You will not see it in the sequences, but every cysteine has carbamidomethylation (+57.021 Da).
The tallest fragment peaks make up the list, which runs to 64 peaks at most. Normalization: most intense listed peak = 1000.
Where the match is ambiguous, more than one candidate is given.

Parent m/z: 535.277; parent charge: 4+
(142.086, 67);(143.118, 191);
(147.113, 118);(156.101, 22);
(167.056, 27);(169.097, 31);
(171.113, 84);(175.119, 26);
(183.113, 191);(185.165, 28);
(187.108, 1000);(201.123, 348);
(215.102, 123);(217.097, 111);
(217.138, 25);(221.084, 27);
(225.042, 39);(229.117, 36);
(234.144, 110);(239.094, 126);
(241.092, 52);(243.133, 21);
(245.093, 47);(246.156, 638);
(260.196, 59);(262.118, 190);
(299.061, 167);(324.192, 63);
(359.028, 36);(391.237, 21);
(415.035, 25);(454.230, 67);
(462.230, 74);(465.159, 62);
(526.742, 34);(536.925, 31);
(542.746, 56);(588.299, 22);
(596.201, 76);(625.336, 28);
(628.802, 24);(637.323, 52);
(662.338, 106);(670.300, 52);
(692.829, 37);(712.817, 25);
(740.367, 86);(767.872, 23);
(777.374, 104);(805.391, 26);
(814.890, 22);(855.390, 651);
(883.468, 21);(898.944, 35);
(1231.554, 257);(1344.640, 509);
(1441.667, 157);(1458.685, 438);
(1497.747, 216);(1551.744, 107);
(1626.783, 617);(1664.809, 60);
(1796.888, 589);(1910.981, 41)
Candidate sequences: {"EVLGIEIQRGEHDSITDAR": "99%"}
Chemical formula: C89H148N28O33; Theoretical neutral mass: 2137.0764 Da; Matched intensity: 35%; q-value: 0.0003; Protein: RNA exonuclease 4 (CELE_Y17G7B.12, Q9XXI3); Residues: 230-248; Protein's organism: Caenorhabditis elegans; Precursor neutral mass: 2137.079 Da
Labelled peaks: 175.119 y1, 201.123 a2, 229.117 b2, 246.156 y2, 324.192 b3-18, 462.230 y4, 628.802 y11^2, 637.323 y17^3, 662.338 y6, 692.829 y12^2, 740.367 y13-18^2, 777.374 y7, 805.391 y14-17^2, 898.944 y16^2, 1497.747 y13, 1626.783 y14, 1796.888 y16

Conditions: The specimen is from Caenorhabditis elegans. Sample details: material: whole worm lysate, RNA bait pulldown; time: gravid adult; medium: NGM plates with E. coli HB101. Digestion was done with trypsin. Spectra were acquired on Q Exactive. The software merged each recognised isotope cluster into one peak at charge 1.